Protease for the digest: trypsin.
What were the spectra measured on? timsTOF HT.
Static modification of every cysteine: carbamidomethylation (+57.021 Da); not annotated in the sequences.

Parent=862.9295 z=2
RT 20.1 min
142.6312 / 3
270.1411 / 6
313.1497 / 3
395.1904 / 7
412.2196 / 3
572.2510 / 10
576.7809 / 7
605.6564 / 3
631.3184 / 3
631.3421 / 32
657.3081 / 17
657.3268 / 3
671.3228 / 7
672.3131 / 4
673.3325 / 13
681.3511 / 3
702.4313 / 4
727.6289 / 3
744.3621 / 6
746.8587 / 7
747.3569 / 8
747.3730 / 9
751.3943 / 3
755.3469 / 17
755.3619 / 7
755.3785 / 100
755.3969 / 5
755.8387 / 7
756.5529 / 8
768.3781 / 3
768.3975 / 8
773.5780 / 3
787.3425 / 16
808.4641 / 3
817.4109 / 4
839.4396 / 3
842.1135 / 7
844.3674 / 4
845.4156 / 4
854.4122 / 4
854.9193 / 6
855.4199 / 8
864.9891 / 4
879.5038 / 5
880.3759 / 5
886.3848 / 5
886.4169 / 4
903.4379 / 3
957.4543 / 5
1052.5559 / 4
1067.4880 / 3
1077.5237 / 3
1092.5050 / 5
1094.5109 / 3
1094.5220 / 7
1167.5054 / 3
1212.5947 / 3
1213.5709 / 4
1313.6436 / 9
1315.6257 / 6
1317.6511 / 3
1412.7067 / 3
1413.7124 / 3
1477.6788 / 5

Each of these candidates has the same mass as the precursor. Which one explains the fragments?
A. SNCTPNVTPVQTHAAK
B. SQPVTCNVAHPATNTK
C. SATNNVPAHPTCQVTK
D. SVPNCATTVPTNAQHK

SQPVTCNVAHPATNTK, candidate B.

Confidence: secure
Assigned peaks:
mz,ion
313.1497,b3
395.1904,b4-NH3
412.2196,b4
572.2510,internal PVTCN
631.3421,y6
657.3081,y12^2+
671.3228,internal PVTCNV
673.3325,b13-H2O^2+
746.8587,y14-NH3^2+
747.3569,y14-NH3^2+ M+1
755.3785,y14^2+
768.3975,y7
787.3425,b7
839.4396,y8
854.4122,precursor-NH3^2+
854.9193,precursor-NH3^2+ M+1
855.4199,precursor-NH3^2+ M+2
886.4169,b8
957.4543,b9
1052.5559,y10
1094.5109,b10
1212.5947,y11
1313.6436,y12
1412.7067,y13
1413.7124,y13 M+1
1477.6788,b14